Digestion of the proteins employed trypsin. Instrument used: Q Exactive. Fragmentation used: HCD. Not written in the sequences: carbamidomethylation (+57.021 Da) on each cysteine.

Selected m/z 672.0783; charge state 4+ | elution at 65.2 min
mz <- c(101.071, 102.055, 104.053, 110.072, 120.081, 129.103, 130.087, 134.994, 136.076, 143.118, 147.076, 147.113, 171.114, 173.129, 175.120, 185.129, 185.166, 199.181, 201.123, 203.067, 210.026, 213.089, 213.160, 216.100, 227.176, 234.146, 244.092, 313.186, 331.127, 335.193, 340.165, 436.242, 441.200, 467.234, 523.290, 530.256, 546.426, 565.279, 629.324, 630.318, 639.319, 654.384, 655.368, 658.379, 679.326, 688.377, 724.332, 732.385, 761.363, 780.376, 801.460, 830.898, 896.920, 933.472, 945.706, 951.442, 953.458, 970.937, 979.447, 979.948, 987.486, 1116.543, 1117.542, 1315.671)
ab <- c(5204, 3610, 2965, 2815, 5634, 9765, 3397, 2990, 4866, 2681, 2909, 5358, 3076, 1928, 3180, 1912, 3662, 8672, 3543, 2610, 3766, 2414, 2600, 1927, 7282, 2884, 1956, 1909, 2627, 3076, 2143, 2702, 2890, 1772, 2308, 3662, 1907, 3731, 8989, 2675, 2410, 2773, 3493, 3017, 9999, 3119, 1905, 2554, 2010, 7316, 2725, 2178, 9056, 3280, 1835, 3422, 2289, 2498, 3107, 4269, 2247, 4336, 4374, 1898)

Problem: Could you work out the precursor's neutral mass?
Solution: Take the m/z, subtract 1.00728, multiply what remains by 4, and you get 2684.284 Da.

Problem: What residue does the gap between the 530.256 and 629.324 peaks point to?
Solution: The spacing of 99.068 matches valine (V), whose residue mass is 99.068.

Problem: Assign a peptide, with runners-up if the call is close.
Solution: SDQKAVVGDSLDHPDLDLTNETTSK, probability 99%

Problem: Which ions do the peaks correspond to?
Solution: y6 (679.33) | y1-H2O (129.10) | b17++ (896.92) | b6 (629.32) | y7 (780.38) | y1 (147.11) | immonium Q (101.07) | b21-H2O++ (1116.54) | y18++ 13C (979.95) | y5 (565.28) | b5 (530.26) | immonium E (102.06) | y1-NH3 (130.09) | y18++ (979.45) | y3 (335.19) | PDLD internal (441.20) | y2 (234.15) | immonium H (110.07) | y4 (436.24) | b3 (331.13) | b2 (203.07) | y18-NH3++ (970.94) | b18++ (953.46) | b10 (987.49) | b16-NH3++ (830.90) | y6++ (340.17)

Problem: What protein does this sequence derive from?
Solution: Uncharacterized protein (Mp_5g06580, A0AAF6BFM4), residues 4736 to 4760; number of other genes with the same peptide: 1.

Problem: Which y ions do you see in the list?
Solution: y1, y2, y3, y4, y5, y6, y7 and y18.

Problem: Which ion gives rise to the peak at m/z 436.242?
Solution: Peak m/z 436.242 -> y4: the last 4 residues (TTSK), charge 1+.

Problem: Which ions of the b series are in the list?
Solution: b2, b3, b5, b6, b10, b17 and b18.